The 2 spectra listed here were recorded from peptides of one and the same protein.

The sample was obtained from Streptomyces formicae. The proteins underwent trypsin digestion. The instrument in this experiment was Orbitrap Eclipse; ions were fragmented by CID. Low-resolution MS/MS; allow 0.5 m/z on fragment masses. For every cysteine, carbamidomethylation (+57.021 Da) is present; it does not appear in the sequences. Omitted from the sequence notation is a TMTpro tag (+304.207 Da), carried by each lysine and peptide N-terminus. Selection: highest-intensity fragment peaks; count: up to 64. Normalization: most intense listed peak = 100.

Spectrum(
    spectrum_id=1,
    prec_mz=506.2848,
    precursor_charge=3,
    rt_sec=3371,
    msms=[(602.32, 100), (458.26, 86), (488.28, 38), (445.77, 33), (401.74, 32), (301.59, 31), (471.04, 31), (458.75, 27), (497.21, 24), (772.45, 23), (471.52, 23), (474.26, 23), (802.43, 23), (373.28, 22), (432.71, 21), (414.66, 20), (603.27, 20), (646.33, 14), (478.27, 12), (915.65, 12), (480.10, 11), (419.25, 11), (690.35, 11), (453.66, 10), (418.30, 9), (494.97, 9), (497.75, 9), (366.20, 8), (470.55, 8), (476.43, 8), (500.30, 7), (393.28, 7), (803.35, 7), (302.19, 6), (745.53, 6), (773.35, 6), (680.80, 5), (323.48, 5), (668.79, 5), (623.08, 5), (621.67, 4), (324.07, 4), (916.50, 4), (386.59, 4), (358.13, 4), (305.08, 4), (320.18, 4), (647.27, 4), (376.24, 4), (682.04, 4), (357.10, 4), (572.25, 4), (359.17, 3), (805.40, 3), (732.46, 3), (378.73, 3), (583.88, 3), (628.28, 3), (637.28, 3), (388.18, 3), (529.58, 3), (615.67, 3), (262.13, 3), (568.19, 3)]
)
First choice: AVNGVGLPGGESR
Estimated confidence: 99%
Next best: -
Peak annotations: y6 = 602.32, b7 2+ = 458.26, y5-NH3 = 488.28, b6 2+ = 401.74, y6 2+ = 301.59, y8 = 772.45, b6 = 802.43, y3-H2O or b5 2+ = 373.28, y6 13C = 603.27, b4 = 646.33, b7 = 915.65, b6 13C = 803.35, b5 = 745.53, y8 13C = 773.35, b7 13C = 916.50, b4 13C = 647.27, b1 = 376.24, y2 = 262.13

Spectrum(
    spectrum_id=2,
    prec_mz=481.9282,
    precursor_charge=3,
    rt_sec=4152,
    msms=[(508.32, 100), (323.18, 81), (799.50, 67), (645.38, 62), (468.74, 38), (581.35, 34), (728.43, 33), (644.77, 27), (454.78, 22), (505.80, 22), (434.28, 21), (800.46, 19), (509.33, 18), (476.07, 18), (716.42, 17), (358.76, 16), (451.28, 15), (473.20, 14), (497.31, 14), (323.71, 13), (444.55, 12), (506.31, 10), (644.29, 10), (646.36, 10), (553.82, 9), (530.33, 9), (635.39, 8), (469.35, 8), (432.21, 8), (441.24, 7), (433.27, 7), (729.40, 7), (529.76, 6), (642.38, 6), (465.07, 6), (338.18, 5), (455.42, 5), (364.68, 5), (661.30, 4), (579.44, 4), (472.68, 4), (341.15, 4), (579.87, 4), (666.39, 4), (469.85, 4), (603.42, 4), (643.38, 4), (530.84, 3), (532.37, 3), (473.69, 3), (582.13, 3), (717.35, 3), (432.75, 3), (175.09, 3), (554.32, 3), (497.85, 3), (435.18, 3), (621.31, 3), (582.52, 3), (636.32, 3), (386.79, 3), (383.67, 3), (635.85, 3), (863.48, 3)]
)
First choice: EFFAHGLYR
Estimated confidence: 99%
Next best: -
Peak annotations: y4 = 508.32, y5 2+ = 323.18, b4 = 799.50, y5 = 645.38, b5 2+ = 468.74, b2 = 581.35, b3 = 728.43, y8 2+ = 505.80, b1 = 434.28, b4 13C = 800.46, y4 13C = 509.33, precursor-H2O 3+ = 476.07, y6 = 716.42, y6 2+ = 358.76, y3 = 451.28, b6 2+ = 497.31, y5 13C = 646.36, b7 2+ = 553.82, b8 2+ = 635.39, y7 2+ = 432.21, b3 13C = 729.40, y2 = 338.18, y6 13C = 717.35, y1 = 175.09, b1 13C = 435.18, y7 = 863.48

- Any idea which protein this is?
  Cellulosomal protein (KY5_6410c, A0A291QIP1).

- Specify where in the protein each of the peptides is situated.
  EFFAHGLYR (110-118), AVNGVGLPGGESR (329-341).

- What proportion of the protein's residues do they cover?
  4% of the protein: 22 of 589 residues.